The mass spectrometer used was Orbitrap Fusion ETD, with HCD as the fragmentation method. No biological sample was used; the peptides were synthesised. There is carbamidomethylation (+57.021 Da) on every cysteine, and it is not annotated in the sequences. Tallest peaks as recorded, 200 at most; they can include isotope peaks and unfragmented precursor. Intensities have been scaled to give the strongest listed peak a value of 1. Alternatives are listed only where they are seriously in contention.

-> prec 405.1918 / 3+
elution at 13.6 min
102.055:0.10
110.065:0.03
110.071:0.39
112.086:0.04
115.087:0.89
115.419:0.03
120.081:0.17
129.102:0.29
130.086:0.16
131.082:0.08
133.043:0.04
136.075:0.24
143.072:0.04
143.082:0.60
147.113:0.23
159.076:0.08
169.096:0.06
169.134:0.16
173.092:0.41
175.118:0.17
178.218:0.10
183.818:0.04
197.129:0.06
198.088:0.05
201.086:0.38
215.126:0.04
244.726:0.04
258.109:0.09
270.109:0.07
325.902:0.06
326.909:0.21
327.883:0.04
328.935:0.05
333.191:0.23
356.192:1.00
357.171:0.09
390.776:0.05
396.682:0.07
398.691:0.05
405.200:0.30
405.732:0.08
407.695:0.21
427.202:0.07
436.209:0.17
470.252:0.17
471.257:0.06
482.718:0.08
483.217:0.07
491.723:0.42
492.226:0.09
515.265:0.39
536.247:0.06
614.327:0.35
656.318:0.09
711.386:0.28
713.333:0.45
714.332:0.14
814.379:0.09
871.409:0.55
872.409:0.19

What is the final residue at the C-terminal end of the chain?
Lysine, symbol K.

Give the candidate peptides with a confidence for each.
AAAEGTGGEHWK (prob. 0.99)

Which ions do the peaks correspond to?
mz,ion
147.11,y1
333.19,y2
470.25,y3
656.32,y5
713.33,y6
357.17,y6++
814.38,y7
407.70,y7++
871.41,y8
436.21,y8++
536.25,y10++
143.08,b2
129.10,y1-H2O
130.09,y1-NH3
398.69,y7-H2O++
427.20,y8-H2O++
491.72,y9-H2O++
115.09,a2
131.08,int. GT-CO
159.08,int. GT
173.09,int. AE-CO
201.09,int. AE
258.11,int. AEG
102.06,E immonium
110.07,H immonium
471.26,y3 isotope
492.23,y9-H2O++ isotope
714.33,y6 isotope
872.41,y8 isotope

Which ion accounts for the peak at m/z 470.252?
The peak at m/z 470.252 comes from y3, that is, the last 3 residues (HWK), charge 1+.

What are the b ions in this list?
b2.

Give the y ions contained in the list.
y1, y2, y3, y5, y6, y7, y8 and y10.